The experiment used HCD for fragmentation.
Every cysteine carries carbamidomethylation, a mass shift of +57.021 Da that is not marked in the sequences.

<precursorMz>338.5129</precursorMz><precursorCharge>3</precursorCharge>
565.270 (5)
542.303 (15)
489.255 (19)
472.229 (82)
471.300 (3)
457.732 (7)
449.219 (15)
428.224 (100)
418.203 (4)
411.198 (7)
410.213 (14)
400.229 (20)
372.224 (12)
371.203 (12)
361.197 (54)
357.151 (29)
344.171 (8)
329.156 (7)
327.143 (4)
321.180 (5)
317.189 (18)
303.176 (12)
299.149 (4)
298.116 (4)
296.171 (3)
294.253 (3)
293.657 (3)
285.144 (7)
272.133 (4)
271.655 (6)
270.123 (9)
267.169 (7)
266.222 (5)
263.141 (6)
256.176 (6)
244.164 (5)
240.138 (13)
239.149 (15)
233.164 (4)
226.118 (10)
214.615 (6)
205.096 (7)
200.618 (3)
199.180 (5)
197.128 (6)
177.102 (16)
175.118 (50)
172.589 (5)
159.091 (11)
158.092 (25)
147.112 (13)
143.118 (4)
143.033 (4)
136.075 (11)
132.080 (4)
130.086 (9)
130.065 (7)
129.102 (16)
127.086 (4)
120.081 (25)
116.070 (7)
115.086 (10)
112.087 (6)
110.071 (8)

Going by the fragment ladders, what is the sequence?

Neutral mass 1012.517 Da (precursor m/z 338.5129, 3+).

From a start of water plus a proton (19.018), the y ions read from the C-terminal end:
y1 175.118: +156.100 = R
y2 361.197: +186.079 = W
y3 489.255: +128.058 = Q
Last y ion to whole peptide (MH+): 524.27 = a stretch of undetermined residues

b ladder (N-terminus first), start = proton (1.007):
b2 256.176: +255.169 = a gap that could be R + V
b3 371.203: +115.027 = D
b4 428.224: +57.021 = G

Joining the ladders at b 428.224 and y 489.255: 97.05 = P

So far the sequence reads [gap 255.169]DGPQWR, with masses in place of the unread parts.

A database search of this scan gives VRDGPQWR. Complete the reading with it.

255.169 Da is VR, whose residues add up to 255.170.
Whole peptide: calculated 1012.520 Da, measured 1012.517.

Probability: 0.99
Labelled peaks: imm(R-NH3) = 112.087 | b2-NH3(2+) = 120.081 | y1-NH3 = 158.092 | imm(W) = 159.091 | y2-NH3(2+) = 172.589 | y1 = 175.118 | b3-H2O(2+) = 177.102 | b4(2+) = 214.615 | internal PQ = 226.118 | b2-NH3 = 239.149 | b2 = 256.176 | b5(2+) = 263.141 | internal RD = 272.133 | y4-NH3(2+) = 285.144 | y4(2+) = 293.657 | internal RDG = 329.156 | y2-NH3 = 344.171 | y2 = 361.197 | b3 = 371.203 | a4 = 400.229 | b4-H2O = 410.213 | b4-NH3 = 411.198 | b4 = 428.224 | y7-NH3(2+) = 449.219 | y7(2+) = 457.732 | y3-NH3 = 472.229 | y3 = 489.255